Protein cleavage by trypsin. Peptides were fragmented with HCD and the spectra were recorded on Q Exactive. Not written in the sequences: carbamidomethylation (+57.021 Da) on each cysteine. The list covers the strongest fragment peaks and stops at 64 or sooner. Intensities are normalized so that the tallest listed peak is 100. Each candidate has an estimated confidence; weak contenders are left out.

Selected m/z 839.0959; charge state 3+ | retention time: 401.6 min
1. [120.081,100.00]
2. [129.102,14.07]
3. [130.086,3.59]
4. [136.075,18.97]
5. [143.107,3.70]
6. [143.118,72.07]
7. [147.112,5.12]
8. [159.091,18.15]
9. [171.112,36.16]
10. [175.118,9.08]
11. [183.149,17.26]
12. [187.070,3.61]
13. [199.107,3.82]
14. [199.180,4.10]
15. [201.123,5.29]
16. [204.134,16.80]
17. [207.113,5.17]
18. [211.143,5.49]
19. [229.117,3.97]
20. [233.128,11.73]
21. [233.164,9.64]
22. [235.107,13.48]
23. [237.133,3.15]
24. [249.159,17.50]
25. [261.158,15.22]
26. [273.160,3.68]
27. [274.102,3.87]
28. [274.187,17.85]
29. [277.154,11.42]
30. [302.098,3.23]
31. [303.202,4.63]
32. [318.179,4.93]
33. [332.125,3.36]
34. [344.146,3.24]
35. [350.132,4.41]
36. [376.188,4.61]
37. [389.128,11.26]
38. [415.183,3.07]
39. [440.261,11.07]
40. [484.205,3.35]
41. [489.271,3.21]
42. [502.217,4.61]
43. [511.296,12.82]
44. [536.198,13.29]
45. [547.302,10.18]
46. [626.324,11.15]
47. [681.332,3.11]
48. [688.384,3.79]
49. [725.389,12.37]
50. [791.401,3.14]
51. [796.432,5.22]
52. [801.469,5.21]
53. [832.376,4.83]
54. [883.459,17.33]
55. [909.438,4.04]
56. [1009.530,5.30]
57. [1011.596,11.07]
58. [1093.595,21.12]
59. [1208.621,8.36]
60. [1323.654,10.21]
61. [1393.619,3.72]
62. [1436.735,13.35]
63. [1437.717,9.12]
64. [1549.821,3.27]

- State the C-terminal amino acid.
  Lysine (K).

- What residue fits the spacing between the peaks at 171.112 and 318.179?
  A residue mass of 147.068, that of phenylalanine (F), matches the observed gap of 147.067.

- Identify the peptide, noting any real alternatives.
  AVFSDADIFLLDDPLSAVDAHVGK - 99%

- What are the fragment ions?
  120.08 -> immonium F | 129.10 -> y1-H2O | 130.09 -> y1-NH3 | 143.12 -> a2 | 147.11 -> y1 | 171.11 -> b2 | 183.15 -> int. PL-CO | 187.07 -> int. DA | 201.12 -> int. LS | 204.13 -> y2 | 207.11 -> int. FS-CO | 211.14 -> int. PL | 229.12 -> int. DI | 233.16 -> int. IF-CO | 235.11 -> int. FS | 237.13 -> int. HV | 261.16 -> int. IF | 274.10 -> int. SDA | 302.10 -> int. DAD | 303.20 -> y3 | 318.18 -> b3 | 332.13 -> int. FSD-H2O | 344.15 -> int. LDD | 350.13 -> int. FSD | 376.19 -> int. DIF | 389.13 -> int. SDAD | 415.18 -> int. DADI | 440.26 -> y4 | 489.27 -> int. DIFL | 511.30 -> y5 | 547.30 -> y11^2 | 626.32 -> y6 | 725.39 -> y7 | 796.43 -> y8 | 883.46 -> y9 | 1093.60 -> y11 | 1208.62 -> y12 | 1323.65 -> y13 | 1436.74 -> y14 | 1549.82 -> y15

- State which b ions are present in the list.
  b2 and b3.

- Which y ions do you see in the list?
  y1, y2, y3, y4, y5, y6, y7, y8, y9, y11, y12, y13, y14 and y15.